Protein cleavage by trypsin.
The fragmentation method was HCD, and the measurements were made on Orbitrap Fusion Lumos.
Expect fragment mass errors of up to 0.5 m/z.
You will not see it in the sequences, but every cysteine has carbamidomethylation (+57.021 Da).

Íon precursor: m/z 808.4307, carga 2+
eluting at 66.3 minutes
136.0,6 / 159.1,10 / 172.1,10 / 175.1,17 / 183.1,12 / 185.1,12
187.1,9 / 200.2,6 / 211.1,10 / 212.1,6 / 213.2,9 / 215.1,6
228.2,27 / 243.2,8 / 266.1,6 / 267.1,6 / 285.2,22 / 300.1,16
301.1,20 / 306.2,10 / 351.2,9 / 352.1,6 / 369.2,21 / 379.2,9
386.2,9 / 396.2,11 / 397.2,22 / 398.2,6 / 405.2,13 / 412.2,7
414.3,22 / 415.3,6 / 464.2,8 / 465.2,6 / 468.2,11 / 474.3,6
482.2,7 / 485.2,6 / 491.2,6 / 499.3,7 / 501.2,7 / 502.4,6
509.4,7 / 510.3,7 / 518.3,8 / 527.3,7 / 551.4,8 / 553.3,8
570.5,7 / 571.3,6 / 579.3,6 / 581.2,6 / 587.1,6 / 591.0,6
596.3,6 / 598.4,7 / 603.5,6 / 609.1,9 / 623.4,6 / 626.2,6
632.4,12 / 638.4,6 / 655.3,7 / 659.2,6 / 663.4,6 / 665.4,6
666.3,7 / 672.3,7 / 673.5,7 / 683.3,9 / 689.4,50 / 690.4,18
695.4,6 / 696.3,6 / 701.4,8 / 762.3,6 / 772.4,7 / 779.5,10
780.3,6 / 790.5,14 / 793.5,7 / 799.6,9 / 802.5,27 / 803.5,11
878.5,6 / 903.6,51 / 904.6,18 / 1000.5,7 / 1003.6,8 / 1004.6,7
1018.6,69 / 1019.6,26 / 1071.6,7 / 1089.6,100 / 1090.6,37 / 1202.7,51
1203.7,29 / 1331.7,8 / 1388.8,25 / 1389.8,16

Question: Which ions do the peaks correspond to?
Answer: {"y1": 175.1, "y2": 306.2, "y3": 405.2, "y4": 518.3, "y5": 632.4, "y6": 689.4, "y7": 802.5, "y8": 903.6, "y9": 1018.6, "y10": 1089.6, "y11": 1202.7, "y12": 1331.7, "y13": 1388.8, "b2": 228.2, "b3": 285.2, "b4": 414.3, "b5": 527.3, "b6": 598.4, "y9-H2O": 1000.5, "y10-H2O": 1071.6, "b2-NH3": 211.1, "b3-H2O": 267.1, "b4-H2O": 396.2, "b4-NH3": 397.2, "b5-H2O": 509.4, "b5-NH3": 510.3, "b7-H2O": 695.4, "a2": 200.2, "a4": 386.2, "a5": 499.3, "precursor-H2O^2+": 799.6, "b4-NH3 isotope": 398.2, "b4 isotope": 415.3, "y6 isotope": 690.4, "y7 isotope": 803.5, "y8 isotope": 904.6, "y9 isotope": 1019.6, "y10 isotope": 1090.6, "y11 isotope": 1203.7, "y13 isotope": 1389.8}

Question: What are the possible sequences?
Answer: LNGELADTLGNLVMR, probability 99%

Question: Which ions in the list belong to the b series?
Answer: b2, b3, b4, b5 and b6.

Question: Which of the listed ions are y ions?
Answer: y1, y2, y3, y4, y5, y6, y7, y8, y9, y10, y11, y12 and y13.

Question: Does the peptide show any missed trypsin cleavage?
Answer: The peptide contains none.